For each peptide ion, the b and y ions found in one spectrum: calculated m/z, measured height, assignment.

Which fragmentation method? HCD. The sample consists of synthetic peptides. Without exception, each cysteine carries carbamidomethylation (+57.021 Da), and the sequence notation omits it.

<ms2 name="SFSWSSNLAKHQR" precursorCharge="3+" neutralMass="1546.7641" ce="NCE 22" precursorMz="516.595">
<peak_mz>235.108 322.140 477.267 520.783 613.823 657.339 730.873</peak_mz>
<intensity>16 3 2 16 17 100 1</intensity>
<label>"b2" "b3" "y8(2+)" "y9(2+)" "y10(2+)" "y11(2+)" "y12(2+)"</label>
</ms2>

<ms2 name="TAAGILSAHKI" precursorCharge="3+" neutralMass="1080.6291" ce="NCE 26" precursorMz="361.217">
<peak_mz>132.102 173.092 234.650 244.129 260.197 278.166 301.151 334.708 391.250 397.256 414.235 419.761 455.279 468.293 490.798 555.325 668.409 781.493 838.515</peak_mz>
<intensity>7 55 2 5 20 5 14 18 9 27 8 31 47 17 11 91 100 6 20</intensity>
<label>"y1" "b2" "y4(2+)" "b3" "y2" "y5(2+)" "b4" "y6(2+)" "y7(2+)" "y3" "b5" "y8(2+)" "y9(2+)" "y4" "y10(2+)" "y5" "y6" "y7" "y8"</label>
</ms2>

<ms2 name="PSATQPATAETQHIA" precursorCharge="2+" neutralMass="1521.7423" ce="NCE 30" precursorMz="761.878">
<peak_mz>185.092 256.129 340.198 357.177 485.235 519.764 569.304 653.325 660.813 698.347 717.355 769.384 870.432 941.469 1038.521 1166.580 1183.559 1267.628 1425.697</peak_mz>
<intensity>12 20 11 16 33 4 6 4 36 6 14 6 6 6 100 6 8 10 5</intensity>
<label>"b2" "b3" "y3" "b4" "b5" "y10(2+)" "y5" "b7" "b13(2+)" "y6" "b14(2+)" "y7" "y8" "y9" "y10" "y11" "b12" "y12" "y14"</label>
</ms2>

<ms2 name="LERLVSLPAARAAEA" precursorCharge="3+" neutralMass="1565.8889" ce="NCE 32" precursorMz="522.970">
<peak_mz>243.134 306.197 349.713 378.704 399.235 406.255 512.319 517.273 588.310 603.870 611.388 639.388 659.347 674.907 698.420 739.428 756.400 811.504 956.516</peak_mz>
<intensity>1 1 3 100 4 2 2 3 25 2 7 3 43 7 52 15 98 48 1</intensity>
<label>"b2" "b5(2+)" "b6(2+)" "y8(2+)" "b3" "b7(2+)" "b4" "y5" "y6" "b11(2+)" "b5" "b12(2+)" "y7" "b13(2+)" "b6" "b14(2+)" "y8" "b7" "y10"</label>
</ms2>

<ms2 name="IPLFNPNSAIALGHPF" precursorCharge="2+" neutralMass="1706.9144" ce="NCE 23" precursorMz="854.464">
<peak_mz>166.086 211.144 263.139 324.228 400.198 457.219 471.297 562.298 570.303 585.340 619.320 641.341 682.392 692.854 723.399 749.396 754.425 771.925 796.435 797.922 825.462 912.494 954.504 1026.537 1067.588 1123.589 1138.625 1237.632 1251.710 1308.731 1384.701 1445.790 1497.785</peak_mz>
<intensity>1 11 25 12 4 14 15 3 7 37 3 11 1 1 100 6 4 7 1 60 2 2 3 2 5 42 5 17 6 7 9 9 4</intensity>
<label>"y1" "b2" "y2" "b3" "y3" "y4" "b4" "y11(2+)" "y5" "b5" "y12(2+)" "y6" "b6" "y13(2+)" "b14(2+)" "y14(2+)" "y7" "b15(2+)" "b7" "y15(2+)" "y8" "y9" "b9" "y10" "b10" "y11" "b11" "y12" "b12" "b13" "y13" "b14" "y14"</label>
</ms2>

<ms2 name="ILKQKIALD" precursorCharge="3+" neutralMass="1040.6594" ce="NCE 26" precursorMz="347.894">
<peak_mz>134.045 227.175 247.129 355.270 362.758 398.276 408.253 454.818 464.795 483.329 559.345 611.424 687.404 724.508 795.545 815.499</peak_mz>
<intensity>100 14 9 2 4 20 18 3 26 5 7 8 17 4 49 4</intensity>
<label>"y1" "b2" "y2" "b3" "b6(2+)" "b7(2+)" "y7(2+)" "b8(2+)" "y8(2+)" "b4" "y5" "b5" "y6" "b6" "b7" "y7"</label>
</ms2>

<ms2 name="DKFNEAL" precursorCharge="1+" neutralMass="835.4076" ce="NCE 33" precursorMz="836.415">
<peak_mz>132.102 203.139 244.129 332.182 391.198 505.241 593.293 634.283 705.320 721.388</peak_mz>
<intensity>21 13 100 11 95 53 11 87 89 19</intensity>
<label>"y1" "y2" "b2" "y3" "b3" "b4" "y5" "b5" "b6" "y6"</label>
</ms2>